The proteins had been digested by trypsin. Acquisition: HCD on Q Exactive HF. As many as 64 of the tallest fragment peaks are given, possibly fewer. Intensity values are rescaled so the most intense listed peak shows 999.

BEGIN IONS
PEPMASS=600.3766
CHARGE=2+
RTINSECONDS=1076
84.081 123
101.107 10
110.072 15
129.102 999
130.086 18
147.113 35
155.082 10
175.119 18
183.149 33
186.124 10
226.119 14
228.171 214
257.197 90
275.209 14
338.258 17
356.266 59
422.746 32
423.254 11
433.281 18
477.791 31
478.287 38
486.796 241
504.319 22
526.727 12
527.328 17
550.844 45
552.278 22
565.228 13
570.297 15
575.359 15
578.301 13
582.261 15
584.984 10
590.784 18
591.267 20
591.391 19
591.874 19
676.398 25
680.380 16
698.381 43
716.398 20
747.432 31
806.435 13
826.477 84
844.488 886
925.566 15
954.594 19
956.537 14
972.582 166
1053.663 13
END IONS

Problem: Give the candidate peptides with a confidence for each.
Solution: VKKPATAAGTKK
Match confidence: near certain

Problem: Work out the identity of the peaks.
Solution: 129.102 y1-H2O | 844.488 y9 | 486.796 y10 2+ | 228.171 b2 | 972.582 y10 | 84.081 immonium K-NH3 | 257.197 y2-H2O | 826.477 y9-H2O | 356.266 b3 | 550.844 y11 2+ | 478.287 y10-NH3 2+ | 147.113 y1 | 422.746 y9 2+ | 747.432 y8 | 477.791 y10-H2O 2+ | 676.398 y7 | 504.319 y5 | 591.874 precursor-NH3 2+ | 130.086 y1-NH3 | 433.281 y4 | 527.328 b11 2+ | 338.258 b3-H2O | 575.359 y6 | 275.209 y2 | 101.107 immonium K